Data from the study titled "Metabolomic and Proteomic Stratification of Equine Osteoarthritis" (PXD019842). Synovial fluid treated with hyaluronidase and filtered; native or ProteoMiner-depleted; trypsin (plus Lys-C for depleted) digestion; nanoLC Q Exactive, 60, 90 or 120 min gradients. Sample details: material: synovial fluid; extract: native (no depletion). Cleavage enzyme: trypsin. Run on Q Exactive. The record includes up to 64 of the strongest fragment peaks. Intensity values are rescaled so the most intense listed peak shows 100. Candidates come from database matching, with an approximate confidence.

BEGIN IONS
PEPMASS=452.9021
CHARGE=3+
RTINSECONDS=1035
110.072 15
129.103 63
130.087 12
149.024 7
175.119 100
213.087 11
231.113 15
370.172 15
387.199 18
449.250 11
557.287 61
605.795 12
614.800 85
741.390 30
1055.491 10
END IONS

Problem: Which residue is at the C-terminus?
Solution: Arginine, symbol R.

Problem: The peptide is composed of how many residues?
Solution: It has 12 residues.

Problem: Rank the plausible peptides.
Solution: KDSERPSGIPDR, 0.99

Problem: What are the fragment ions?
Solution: 175.119: y1, 614.800: y11 2+, 557.287: y10 2+, 741.390: y7, 387.199: y3, 370.172: y3-NH3, 605.795: y11-H2O 2+, 449.250: y8 2+, 213.087: int PD

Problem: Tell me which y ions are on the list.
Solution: y1, y3, y7, y8, y10 and y11.

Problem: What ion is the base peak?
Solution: The ion at m/z 175.119 is y1, corresponding to the last residue (R), charge 1+.

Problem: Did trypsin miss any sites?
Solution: 1, on the C-terminal side of K1.